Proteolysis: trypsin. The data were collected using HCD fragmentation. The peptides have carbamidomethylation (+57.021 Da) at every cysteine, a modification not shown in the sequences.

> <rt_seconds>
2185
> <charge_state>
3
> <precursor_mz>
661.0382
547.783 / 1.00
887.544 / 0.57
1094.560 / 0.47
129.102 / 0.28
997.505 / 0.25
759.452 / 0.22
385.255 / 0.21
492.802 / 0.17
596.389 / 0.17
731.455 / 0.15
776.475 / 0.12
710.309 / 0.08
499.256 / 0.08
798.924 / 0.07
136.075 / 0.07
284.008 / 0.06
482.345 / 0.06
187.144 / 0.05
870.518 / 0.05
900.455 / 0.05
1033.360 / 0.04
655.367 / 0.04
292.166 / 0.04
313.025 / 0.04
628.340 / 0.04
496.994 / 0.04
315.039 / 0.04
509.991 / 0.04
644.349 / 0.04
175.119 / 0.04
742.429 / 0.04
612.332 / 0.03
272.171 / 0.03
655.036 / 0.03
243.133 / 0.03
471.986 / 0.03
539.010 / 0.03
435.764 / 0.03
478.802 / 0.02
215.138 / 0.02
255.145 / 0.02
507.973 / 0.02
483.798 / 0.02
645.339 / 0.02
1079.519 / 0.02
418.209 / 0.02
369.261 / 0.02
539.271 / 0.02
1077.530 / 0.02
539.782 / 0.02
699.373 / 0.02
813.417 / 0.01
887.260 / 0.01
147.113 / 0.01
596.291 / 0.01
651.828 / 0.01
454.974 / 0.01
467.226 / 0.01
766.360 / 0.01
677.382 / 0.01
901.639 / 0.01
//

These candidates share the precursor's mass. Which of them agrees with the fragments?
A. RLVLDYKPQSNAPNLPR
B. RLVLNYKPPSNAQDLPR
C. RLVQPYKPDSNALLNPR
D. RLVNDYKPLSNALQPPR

The answer is B. Count of matched b and y ions: 6 for A, 19 for B, 3 for C and 3 for D.

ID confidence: 99%
Peak assignments:
  547.783 y10 2+
  887.544 b7
  1094.560 y10
  997.505 y9
  759.452 b6
  385.255 y3
  492.802 b8 2+
  596.389 b5
  731.455 a6
  499.256 y9 2+
  798.924 b14 2+
  136.075 imm Y
  482.345 b4
  870.518 b7-NH3
  900.455 y8
  655.367 parent-NH3 3+
  292.166 int YK
  628.340 y5
  175.119 y1
  742.429 b6-NH3
  272.171 y2
  655.036 parent-H2O 3+
  435.764 b7-NH3 2+
  255.145 y2-NH3
  483.798 b8-H2O 2+
  369.261 b3
  539.271 y10-NH3 2+
  1077.530 y10-NH3
  699.373 y6
  813.417 y7
  467.226 int PPSNA
  677.382 b12 2+